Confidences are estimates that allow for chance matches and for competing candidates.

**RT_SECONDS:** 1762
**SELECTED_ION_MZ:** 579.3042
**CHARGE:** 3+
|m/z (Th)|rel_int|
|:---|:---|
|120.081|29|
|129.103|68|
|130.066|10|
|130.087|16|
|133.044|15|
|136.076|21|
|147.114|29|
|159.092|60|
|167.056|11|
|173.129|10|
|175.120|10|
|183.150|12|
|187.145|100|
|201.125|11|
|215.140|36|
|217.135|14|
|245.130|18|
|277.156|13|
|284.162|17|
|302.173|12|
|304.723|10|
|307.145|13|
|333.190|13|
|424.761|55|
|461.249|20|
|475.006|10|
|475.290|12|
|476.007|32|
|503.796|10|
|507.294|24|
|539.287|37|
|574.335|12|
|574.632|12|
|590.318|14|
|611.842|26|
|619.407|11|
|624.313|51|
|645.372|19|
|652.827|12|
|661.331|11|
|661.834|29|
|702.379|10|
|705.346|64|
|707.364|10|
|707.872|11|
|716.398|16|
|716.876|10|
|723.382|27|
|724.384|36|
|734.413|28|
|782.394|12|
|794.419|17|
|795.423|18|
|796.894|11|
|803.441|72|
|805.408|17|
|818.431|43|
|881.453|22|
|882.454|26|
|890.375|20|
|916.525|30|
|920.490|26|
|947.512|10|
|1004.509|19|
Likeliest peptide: TISLPSAGQSAVYQASR (99%)
PTMs: none | Intensity explained: 24% | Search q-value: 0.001 | Protein's organism: Homo sapiens | Order not fixed by the main ion series: T1-I2, P5-Q9, A15-S16
Fragment matches:
  175.12 y1
  333.19 y3
  461.25 y4
  624.31 y5
  723.38 y6
  794.42 y7
  881.45 y8
  661.33 y13++
  215.14 b2
  302.17 b3
  284.16 b3-H2O
  187.15 a2
  136.08 imm Y

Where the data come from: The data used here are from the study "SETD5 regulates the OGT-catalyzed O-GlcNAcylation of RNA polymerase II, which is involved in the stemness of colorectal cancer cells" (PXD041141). Sample organism: Homo sapiens. Sample details: material: cells; genotype: overexpression of Flag-tagged SETD5 and OGT; treatment: Thiamet-G (OGA inhibitor); extract: anti-FLAG immunoprecipitation, SETD5 gel band in-gel tryptic digest. Enzyme: trypsin. Precursors were fragmented using HCD; instrument: Orbitrap Fusion Lumos.